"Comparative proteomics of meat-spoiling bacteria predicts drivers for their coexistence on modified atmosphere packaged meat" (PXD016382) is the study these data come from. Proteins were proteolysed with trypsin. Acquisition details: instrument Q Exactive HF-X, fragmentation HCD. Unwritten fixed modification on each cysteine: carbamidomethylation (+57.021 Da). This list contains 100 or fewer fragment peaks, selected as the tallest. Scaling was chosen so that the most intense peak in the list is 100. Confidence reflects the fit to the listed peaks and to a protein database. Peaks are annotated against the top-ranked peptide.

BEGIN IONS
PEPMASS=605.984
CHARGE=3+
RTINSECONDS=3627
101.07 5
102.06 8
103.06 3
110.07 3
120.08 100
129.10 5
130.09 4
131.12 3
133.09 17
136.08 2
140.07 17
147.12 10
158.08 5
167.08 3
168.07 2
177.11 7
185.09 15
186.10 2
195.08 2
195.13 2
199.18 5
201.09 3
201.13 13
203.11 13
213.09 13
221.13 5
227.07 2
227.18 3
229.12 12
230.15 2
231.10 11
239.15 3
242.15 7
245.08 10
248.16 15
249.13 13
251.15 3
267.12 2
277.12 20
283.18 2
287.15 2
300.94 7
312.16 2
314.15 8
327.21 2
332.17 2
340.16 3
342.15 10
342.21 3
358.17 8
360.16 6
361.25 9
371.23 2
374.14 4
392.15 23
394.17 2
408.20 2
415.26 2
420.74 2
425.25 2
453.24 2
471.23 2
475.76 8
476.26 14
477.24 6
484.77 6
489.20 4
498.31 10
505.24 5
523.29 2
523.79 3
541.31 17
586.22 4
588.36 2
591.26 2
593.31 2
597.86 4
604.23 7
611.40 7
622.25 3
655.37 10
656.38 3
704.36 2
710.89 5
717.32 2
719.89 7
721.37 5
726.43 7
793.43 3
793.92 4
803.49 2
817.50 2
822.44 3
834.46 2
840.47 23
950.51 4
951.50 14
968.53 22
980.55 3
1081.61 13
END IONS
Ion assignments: 147.12 = y1 +K, 248.16 = y2 +T, 361.25 = y3 +L, 498.31 = y4 +H, 611.40 = y5 +L, 726.43 = y6 +D, 840.47 = y7 +N, 420.74 = y7++, 968.53 = y8 +Q, 484.77 = y8++, 1081.61 = y9 +I, 541.31 = y9++, 597.86 = y10++ +I, 655.37 = y11++ +D, 719.89 = y12++ +E, 793.43 = y13++ +F, 231.10 = b2 +ET, 622.25 = b5 +FED, 129.10 = y1-H2O, 130.09 = y1-NH3, 230.15 = y2-H2O, 950.51 = y8-H2O, 951.50 = y8-NH3, 475.76 = y8-H2O++, 476.26 = y8-NH3++, 710.89 = y12-H2O++, 213.09 = b2-H2O, 360.16 = b3-H2O, 489.20 = b4-H2O, 604.23 = b5-H2O, 717.32 = b6-H2O, 102.06 = a1, 203.11 = a2, 199.18 = II-CO internal, 201.13 = DI-CO internal, 221.13 = TF-CO internal, 227.07 = ED-H2O internal, 227.18 = II internal, 229.12 = DI internal, 242.15 = IQ internal, 245.08 = ED internal, 249.13 = TF internal, 251.15 = LH internal, 277.12 = FE internal, 340.16 = EDI-H2O internal, 342.21 = DII internal, 358.17 = EDI internal, 374.14 = FED-H2O internal, 392.15 = FED internal, 505.24 = FEDI internal, 101.07 = imm Q, 110.07 = imm H, 120.08 = imm F
Sequence: ETFEDIIQNDLHLTK 0.99
Formula: C80H126N20O28 | Theoretical neutral mass: 1814.9050 Da | Intensity explained: 74% | Order not shown by the fragments: E1-T2